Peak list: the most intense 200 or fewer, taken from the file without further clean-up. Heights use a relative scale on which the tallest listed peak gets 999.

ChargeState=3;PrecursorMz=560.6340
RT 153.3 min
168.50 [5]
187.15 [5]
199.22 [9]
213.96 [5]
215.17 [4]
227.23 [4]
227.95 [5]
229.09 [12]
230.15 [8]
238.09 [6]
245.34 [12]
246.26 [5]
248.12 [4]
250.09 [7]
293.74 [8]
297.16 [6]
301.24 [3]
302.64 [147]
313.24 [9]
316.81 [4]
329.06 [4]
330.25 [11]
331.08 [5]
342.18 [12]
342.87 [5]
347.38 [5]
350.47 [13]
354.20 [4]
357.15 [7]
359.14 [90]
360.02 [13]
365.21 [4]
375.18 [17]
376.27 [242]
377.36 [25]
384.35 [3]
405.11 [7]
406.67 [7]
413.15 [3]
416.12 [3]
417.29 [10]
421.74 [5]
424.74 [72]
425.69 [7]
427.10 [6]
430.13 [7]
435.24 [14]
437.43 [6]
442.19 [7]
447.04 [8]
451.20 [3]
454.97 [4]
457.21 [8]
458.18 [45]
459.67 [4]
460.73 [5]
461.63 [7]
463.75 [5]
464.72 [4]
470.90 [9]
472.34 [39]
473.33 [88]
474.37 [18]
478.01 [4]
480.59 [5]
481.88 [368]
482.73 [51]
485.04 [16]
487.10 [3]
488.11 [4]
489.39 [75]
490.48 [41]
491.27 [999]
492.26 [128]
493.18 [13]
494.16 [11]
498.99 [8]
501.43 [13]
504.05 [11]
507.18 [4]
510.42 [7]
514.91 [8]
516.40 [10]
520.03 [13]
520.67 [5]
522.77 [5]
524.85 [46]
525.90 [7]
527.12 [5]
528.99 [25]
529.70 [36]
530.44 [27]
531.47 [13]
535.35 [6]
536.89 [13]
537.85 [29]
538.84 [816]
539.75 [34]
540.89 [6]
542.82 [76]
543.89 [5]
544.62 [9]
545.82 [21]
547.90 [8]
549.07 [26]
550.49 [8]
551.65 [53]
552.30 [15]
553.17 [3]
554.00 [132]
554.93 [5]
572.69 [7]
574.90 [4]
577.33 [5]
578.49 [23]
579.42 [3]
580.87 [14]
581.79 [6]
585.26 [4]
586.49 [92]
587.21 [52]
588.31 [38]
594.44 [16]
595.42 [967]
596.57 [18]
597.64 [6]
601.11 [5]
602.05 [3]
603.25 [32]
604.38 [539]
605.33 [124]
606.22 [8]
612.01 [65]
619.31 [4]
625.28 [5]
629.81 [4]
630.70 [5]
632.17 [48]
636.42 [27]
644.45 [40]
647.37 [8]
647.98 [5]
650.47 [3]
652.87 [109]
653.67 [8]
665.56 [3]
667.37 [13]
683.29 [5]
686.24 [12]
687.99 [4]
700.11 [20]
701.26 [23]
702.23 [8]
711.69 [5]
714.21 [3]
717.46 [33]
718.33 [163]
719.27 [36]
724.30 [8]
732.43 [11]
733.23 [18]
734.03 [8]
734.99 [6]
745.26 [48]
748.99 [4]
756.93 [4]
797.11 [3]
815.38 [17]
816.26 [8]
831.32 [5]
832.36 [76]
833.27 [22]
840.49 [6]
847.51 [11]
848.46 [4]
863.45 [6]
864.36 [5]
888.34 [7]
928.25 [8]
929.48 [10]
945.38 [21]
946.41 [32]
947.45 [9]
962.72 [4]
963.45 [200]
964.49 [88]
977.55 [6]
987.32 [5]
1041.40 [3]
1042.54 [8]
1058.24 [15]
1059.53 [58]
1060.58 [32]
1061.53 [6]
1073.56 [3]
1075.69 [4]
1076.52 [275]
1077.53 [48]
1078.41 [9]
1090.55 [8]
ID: VDNEFLNMLLDK(+229.16)
P(correct): 99%
Modified residues: a TMT 6/10/11-plex tag on K12; Chemical formula: C72[13C]4H123N16[15N]O23S; Mass error: -0.1 ppm; Intensity explained: 61%; Bonds covered: 7 of 11; Organism: Homo sapiens; Neutral mass: 1678.880 Da; Stretches of unproven order: V1-E4, F5-L6
Fragment matches: 302.64 (y3++); 359.14 (y1-NH3 or y4++); 376.27 (y1); 377.36 (y1 iso1); 424.74 (y5++); 458.18 (b4); 481.88 (y6++); 491.27 (y2); 492.26 (y2 iso1); 586.49 (b10-H2O++ or y3-H2O); 587.21 (b5-H2O); 595.42 (b10++); 604.38 (y3); 612.01 (y8++); 652.87 (b11++); 701.26 (b6-NH3); 702.23 (b6-NH3 iso1); 717.46 (y4); 718.33 (b6); 719.27 (b6 iso1); 832.36 (b7); 833.27 (b7 iso1); 945.38 (b8-H2O); 946.41 (b8-NH3); 947.45 (b8-NH3 iso1); 963.45 (b8); 964.49 (b8 iso1); 1076.52 (b9); 1077.53 (b9 iso1)

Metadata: Taxonomy: Homo sapiens. The sample: strain: SH-SY5Y; material: cell lysate; extract: streptavidin enrichment of probe-labelled proteins. Enzymatic digestion was performed using trypsin. MS instrument: Orbitrap Fusion Lumos | fragmentation: CID. Fragments were measured at unit resolution, so match them within 0.5 m/z.